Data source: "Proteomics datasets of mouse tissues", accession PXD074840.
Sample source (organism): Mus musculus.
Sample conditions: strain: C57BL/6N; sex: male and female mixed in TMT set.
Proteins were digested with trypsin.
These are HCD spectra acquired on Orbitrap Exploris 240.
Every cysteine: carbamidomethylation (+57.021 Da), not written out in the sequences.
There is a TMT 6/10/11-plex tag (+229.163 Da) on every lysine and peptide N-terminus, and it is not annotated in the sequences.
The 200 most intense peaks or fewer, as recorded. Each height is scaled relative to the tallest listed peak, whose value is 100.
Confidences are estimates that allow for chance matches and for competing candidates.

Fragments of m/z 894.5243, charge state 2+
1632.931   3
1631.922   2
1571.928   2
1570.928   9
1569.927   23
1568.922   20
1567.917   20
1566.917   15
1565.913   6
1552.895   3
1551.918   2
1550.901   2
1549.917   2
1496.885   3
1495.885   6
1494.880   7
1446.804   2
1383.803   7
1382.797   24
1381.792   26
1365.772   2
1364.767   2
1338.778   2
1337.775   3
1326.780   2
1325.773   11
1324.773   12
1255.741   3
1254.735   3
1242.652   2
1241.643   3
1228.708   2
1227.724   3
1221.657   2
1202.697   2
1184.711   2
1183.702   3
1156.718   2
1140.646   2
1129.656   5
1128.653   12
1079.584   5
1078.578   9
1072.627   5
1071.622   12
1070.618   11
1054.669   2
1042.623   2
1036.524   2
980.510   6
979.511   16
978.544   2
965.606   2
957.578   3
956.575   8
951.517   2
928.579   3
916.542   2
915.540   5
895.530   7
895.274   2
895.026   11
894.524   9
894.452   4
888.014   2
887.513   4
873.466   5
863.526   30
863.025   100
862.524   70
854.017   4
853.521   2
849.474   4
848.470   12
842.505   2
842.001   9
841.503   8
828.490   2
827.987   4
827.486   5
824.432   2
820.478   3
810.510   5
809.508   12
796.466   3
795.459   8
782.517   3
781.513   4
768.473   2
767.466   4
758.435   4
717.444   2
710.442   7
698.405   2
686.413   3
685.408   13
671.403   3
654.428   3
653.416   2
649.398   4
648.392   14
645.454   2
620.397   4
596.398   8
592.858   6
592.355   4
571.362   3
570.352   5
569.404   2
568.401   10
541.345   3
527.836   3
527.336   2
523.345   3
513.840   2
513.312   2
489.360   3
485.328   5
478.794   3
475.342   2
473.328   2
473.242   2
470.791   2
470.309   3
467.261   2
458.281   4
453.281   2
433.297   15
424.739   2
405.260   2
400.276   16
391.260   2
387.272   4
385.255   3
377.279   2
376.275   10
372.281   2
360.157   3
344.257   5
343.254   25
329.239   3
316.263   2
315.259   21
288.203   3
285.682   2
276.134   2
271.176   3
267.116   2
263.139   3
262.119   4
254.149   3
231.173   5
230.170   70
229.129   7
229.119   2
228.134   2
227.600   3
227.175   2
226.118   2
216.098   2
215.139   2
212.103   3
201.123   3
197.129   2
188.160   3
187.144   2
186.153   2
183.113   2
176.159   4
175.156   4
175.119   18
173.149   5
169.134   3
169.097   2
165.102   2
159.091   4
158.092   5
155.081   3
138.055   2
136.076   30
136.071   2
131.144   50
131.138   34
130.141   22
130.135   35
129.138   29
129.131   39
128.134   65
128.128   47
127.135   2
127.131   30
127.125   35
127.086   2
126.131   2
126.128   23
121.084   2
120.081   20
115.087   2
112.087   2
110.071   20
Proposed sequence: LGPVGGVFNLAM[Oxidation]VLR [firm]
Elemental formula: C79[13C]4H139N20[15N]O20S; Theoretical neutral mass: 1787.0331 Da; Explained intensity: 66%; Cleavages seen: 13 of 14; Protein: Fatty acid synthase (Fasn, P19096); Residues: 1955-1969; Precursor neutral mass: 1787.034 Da
Labelled peaks:
  112.087 imm R-NH3
  120.081 imm F
  121.084 imm F isotope
  126.128 reporter
  126.131 reporter
  127.125 reporter
  127.131 reporter
  127.135 reporter
  128.128 reporter
  128.134 reporter
  129.131 reporter
  129.138 reporter
  130.135 reporter
  130.141 reporter
  131.138 reporter
  131.144 reporter
  158.092 y(1)-NH3
  175.119 y(1)
  230.170 tag ion
  231.173 tag ion isotope
  271.176 y(2)-NH3
  288.203 y(2)
  315.259 a(1)
  316.263 a(1) isotope
  343.254 b(1)
  344.257 b(1) isotope
  372.281 a(2)
  387.272 y(3)
  400.276 b(2)
  470.309 y(4)-CH4SO
  541.345 y(5)-CH4SO
  568.401 a(4)
  569.404 a(4) isotope
  596.398 b(4)
  653.416 b(5)
  654.428 y(6)-CH4SO
  710.442 b(6)
  768.473 y(7)-CH4SO
  781.513 a(7)
  782.517 a(7) isotope
  809.508 b(7)
  810.510 b(7) isotope
  862.524 precursor-CH4SO++
  863.025 precursor-CH4SO++ isotope
  863.526 precursor-CH4SO++ 2nd isotope
  894.524 precursor++
  895.026 precursor++ isotope
  895.530 precursor++ 2nd isotope
  915.540 y(8)-CH4SO
  916.542 y(8)-CH4SO isotope
  928.579 a(8)
  956.575 b(8)
  957.578 b(8) isotope
  1042.623 a(9)
  1070.618 b(9)
  1071.622 b(9) isotope
  1072.627 b(9) 2nd isotope
  1128.653 y(11)-CH4SO
  1129.656 y(11)-CH4SO isotope
  1183.702 b(10)
  1184.711 b(10) isotope
  1227.724 y(12)-CH4SO
  1254.735 b(11)
  1255.741 b(11) isotope
  1324.773 y(13)-CH4SO
  1325.773 y(13)-CH4SO isotope
  1326.780 y(13)-CH4SO 2nd isotope
  1337.775 b(12)-CH4SO
  1338.778 b(12)-CH4SO isotope
  1381.792 y(14)-CH4SO
  1382.797 y(14)-CH4SO isotope
  1383.803 y(14)-CH4SO 2nd isotope